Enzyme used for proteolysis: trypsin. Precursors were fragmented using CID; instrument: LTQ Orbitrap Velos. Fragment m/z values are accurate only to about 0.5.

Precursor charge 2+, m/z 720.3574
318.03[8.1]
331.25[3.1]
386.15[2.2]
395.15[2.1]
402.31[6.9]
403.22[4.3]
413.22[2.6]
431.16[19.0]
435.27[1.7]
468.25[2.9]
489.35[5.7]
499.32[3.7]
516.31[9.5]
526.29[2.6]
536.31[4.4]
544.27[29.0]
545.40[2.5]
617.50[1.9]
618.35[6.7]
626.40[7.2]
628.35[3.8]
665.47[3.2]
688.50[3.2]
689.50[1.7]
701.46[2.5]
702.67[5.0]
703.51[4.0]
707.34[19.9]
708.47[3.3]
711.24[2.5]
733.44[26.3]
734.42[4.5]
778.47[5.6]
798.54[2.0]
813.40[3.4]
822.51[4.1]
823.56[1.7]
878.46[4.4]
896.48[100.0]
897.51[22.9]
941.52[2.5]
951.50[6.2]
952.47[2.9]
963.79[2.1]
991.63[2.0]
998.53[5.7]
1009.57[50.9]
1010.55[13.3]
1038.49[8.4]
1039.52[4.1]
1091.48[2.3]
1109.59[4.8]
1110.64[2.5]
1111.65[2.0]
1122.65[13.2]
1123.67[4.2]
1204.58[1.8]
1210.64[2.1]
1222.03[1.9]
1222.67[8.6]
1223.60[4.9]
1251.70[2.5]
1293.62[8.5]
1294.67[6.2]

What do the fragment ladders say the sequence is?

Neutral mass 1438.700 Da (precursor m/z 720.3574, 2+).

Starting from water plus a proton (19.018), the y series reads from the C-terminus:
y ion 331.25: +312.23 = possibly R + R
y ion 402.31: +71.06 = A
y ion 489.35: +87.04 = S
y ion 618.35: +129.00 = E
y ion 733.44: +115.09 = D
y ion 896.48: +163.04 = Y
y ion 1009.57: +113.09 = L/I
y ion 1122.65: +113.08 = L/I
y ion 1251.70: +129.05 = E
Final y -> MH+: 188.01 = a gap, perhaps G + M, or S + T

The b-ion series, read from the N-terminus, with a start of 1.007 (one proton):
b ion 318.03: +317.02 = a gap, perhaps M + W
b ion 431.16: +113.13 = L/I
b ion 544.27: +113.11 = L/I
b ion 707.34: +163.07 = Y
b ion 822.51: +115.17 = D
b ion 951.50: +128.99 = E
b ion 1038.49: +86.99 = S
b ion 1109.59: +71.10 = A
b ion 1222.67: +113.08 = L/I
b ion 1293.62: +70.95 = A
From the last b ion up to MH+ less water: 128.08 = K/Q

What the steps support is <gap 188.01>ELLYDESALA(K/Q); they leave the rest open. Leu and Ile weigh the same, so both are written L.

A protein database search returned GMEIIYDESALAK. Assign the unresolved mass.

GM weighs 188.062, for the gap of 188.01.
Total: 1438.701 Da calculated, 1438.700 Da from the precursor.

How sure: firm
Annotated peaks: 331.25: y3, 402.31: y4, 489.35: y5, 618.35: y6, 733.44: y7, 896.48: y8, 1009.57: y9, 1122.65: y10, 1251.70: y11, 626.40: y11²⁺, 318.03: b3, 431.16: b4, 544.27: b5, 707.34: b6, 822.51: b7, 951.50: b8, 1038.49: b9, 1109.59: b10, 1222.67: b11, 1293.62: b12, 878.46: y8-H2O, 991.63: y9-H2O, 413.22: b4-H2O, 526.29: b5-H2O, 1091.48: b10-H2O, 1204.58: b11-H2O, 516.31: a5, 545.40: b5 13C, 708.47: b6 13C, 734.42: y7 13C, 823.56: b7 13C, 897.51: y8 13C, 952.47: b8 13C, 1010.55: y9 13C, 1039.52: b9 13C, 1110.64: b10 13C, 1123.67: y10 13C, 1223.60: b11 13C, 1294.67: b12 13C